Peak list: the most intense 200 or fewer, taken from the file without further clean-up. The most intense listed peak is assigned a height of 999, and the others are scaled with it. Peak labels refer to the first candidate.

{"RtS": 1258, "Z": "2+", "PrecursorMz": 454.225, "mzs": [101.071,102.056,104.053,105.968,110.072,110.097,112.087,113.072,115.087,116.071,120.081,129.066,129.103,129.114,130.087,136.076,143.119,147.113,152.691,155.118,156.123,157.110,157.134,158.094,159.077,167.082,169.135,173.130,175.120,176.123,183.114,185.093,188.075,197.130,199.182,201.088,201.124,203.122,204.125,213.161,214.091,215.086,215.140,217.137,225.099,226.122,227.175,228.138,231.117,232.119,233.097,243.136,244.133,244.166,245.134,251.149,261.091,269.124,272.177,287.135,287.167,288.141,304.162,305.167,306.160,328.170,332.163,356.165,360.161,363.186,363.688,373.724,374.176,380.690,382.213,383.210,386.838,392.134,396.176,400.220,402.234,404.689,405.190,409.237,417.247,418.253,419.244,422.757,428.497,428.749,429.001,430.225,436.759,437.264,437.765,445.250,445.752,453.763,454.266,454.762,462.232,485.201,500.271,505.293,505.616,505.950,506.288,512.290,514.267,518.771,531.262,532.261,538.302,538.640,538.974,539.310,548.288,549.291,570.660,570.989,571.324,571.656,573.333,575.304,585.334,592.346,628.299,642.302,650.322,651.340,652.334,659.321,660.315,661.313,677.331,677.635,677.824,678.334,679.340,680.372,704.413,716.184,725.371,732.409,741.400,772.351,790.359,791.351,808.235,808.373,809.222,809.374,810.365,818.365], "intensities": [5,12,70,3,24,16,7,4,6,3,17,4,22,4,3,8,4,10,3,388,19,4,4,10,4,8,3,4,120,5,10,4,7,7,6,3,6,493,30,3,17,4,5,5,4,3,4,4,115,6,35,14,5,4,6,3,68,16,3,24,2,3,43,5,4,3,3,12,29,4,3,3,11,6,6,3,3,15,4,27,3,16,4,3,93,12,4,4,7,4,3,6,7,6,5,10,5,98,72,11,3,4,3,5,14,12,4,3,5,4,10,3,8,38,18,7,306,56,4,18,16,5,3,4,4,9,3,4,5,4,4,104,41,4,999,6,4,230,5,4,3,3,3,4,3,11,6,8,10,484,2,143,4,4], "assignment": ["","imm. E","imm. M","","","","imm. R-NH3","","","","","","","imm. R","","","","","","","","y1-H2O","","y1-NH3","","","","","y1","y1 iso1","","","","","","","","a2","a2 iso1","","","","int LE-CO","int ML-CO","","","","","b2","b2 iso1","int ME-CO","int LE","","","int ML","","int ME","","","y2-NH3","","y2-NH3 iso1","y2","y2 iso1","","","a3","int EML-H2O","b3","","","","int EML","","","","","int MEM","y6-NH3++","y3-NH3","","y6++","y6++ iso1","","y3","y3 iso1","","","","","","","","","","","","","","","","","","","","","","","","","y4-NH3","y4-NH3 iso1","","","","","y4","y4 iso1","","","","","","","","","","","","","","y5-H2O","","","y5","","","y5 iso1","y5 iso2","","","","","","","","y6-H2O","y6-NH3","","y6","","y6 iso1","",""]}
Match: VMEMLER
Confidence in the match: confident
Mods: none | Monoisotopic mass: 906.4303 Da | Intensity explained: 74% | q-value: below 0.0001 | Source protein: Dihydroxy-acid dehydratase (ilvD, Q725Q1) | Taxon: Nitratidesulfovibrio vulgaris | Order taken from the database: none

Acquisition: Species in the dataset: Nitratidesulfovibrio vulgaris str. Hildenborough and Methanococcus maripaludis S2. Conditions of this sample: material: whole cells; medium: CCMA medium, anaerobic, 37 °C; time: stationary phase. Proteins were subjected to digestion with trypsin. The measurements used Orbitrap Exploris 480 as the mass spectrometer and HCD for fragmentation.